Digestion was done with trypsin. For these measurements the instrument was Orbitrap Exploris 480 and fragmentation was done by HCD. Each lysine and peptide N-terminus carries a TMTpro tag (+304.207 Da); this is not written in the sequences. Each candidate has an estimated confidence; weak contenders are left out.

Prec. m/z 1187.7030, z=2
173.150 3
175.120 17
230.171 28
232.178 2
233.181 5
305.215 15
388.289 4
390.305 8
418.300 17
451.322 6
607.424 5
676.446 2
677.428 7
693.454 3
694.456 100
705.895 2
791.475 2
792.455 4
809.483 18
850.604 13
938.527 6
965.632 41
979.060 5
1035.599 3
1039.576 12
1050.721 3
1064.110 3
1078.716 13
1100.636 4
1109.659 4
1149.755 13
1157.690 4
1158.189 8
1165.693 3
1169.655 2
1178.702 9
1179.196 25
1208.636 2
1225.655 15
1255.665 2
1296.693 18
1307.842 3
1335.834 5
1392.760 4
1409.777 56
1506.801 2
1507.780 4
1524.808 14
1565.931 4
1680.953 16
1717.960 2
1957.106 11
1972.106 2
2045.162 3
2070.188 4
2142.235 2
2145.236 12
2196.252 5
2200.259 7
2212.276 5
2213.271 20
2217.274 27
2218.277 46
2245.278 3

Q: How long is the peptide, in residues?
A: Number of residues: 12.

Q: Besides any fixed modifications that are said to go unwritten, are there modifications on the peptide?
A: Negative.

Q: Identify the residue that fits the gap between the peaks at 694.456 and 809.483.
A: Taking the difference yields 115.027, in agreement with aspartate (D), residue mass 115.027.

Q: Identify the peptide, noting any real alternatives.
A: IKDIAWTEDSKR (firm, 99%)

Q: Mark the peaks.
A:
694.456  y3
1409.777  y9
965.632  b3
1179.196  parent-NH3(2+)
809.483  y4
1296.693  y8
175.120  y1
418.300  b1
1680.953  b9
1225.655  y7
305.215  whole tag
1524.808  y10
1149.755  b5
850.604  b2
1078.716  b4
1039.576  y6
1957.106  y11
1178.702  parent-H2O(2+)
390.305  a1
677.428  y3-NH3
938.527  y5
979.060  y11(2+)
1335.834  b6
607.424  y2
1392.760  y9-NH3
1507.780  y10-NH3
792.455  y4-NH3
1565.931  b8
1050.721  a4
1307.842  a6
1208.636  y7-NH3
1506.801  y10-H2O
791.475  y4-H2O
676.446  y3-H2O

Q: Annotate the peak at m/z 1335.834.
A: That's b6 at m/z 1335.834, in other words the first 6 residues (IKDIAW), charge 1+.

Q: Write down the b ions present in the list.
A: b1, b2, b3, b4, b5, b6, b8 and b9.